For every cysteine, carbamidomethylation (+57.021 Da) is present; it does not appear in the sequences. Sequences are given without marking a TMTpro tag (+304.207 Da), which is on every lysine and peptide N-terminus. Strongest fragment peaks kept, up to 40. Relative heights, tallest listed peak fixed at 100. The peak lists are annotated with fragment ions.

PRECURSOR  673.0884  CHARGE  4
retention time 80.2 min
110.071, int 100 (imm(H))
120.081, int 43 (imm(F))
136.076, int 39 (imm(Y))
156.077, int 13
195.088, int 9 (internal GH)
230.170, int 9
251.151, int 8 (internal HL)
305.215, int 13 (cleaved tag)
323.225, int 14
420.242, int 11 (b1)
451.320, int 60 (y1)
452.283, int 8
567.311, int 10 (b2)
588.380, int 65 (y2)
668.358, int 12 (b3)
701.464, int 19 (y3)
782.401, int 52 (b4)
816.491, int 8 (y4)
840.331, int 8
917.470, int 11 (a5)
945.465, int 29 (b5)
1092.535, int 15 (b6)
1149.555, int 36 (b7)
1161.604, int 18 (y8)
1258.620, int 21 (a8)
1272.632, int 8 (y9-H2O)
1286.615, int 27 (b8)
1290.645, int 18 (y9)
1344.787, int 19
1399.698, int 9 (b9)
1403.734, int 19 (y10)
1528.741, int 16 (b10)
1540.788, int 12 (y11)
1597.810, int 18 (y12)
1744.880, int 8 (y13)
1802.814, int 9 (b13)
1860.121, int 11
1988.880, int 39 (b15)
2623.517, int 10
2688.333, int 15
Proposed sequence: DFTNYFGHLEGCGADLHK (99%)
Formula: C108[13C]14H179N27[15N]4O35S
Monoisotopic mass: 2688.3252 Da
Explained intensity: 88%
Cleavages seen: 15 of 17
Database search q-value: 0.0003
Observed mass: 2688.324 Da
Residues whose order the peaks leave open: G11-G13

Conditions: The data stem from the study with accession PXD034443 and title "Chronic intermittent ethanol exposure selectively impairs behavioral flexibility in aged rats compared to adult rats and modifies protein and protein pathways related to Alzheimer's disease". Organism of origin: Rattus norvegicus. Experimental condition: material: hippocampus; time: young adult (8 weeks old at start); tmt mix: ethanol gavage and water gavage rats; fraction: 4. Proteins were cut into peptides with trypsin. Acquired on Q Exactive HF.